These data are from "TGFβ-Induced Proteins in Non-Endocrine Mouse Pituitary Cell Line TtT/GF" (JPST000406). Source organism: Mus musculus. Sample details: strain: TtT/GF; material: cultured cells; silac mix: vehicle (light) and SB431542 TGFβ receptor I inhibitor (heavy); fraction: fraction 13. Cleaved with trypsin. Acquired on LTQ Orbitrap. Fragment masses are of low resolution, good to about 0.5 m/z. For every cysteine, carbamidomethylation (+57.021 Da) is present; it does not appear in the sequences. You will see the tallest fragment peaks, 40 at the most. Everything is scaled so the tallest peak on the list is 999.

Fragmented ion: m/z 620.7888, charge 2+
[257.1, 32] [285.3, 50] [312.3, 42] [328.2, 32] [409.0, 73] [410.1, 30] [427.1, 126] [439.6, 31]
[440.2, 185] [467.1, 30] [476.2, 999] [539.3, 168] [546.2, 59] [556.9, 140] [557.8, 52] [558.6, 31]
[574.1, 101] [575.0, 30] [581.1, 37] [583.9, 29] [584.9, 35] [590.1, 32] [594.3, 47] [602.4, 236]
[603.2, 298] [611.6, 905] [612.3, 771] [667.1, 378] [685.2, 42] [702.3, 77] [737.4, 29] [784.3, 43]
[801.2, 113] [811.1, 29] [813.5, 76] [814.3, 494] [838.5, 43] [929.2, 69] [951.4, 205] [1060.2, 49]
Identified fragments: 312.3 is y2, 440.2 is y3, 539.3 is y4, 667.1 is y5, 814.3 is y6, 951.4 is y7, 476.2 is y7^2, 427.1 is b3, 574.1 is b4, 702.3 is b5, 801.2 is b6, 929.2 is b7, 1060.2 is b8, 409.0 is b3-H2O, 685.2 is b5-NH3, 784.3 is b6-NH3, 611.6 is precursor-H2O^2, 575.0 is b4 iso1
Interpretation: CEHFQVQMR(+6.02)
Match probability: 99%
Mods: a heavy SILAC label on R9
Molecular formula: C45[13C]6H79N17O15S2
Intensity explained: 66%
Backbone bonds with an ion: 7 of 8
Order not fixed by the main ion series: C1-E2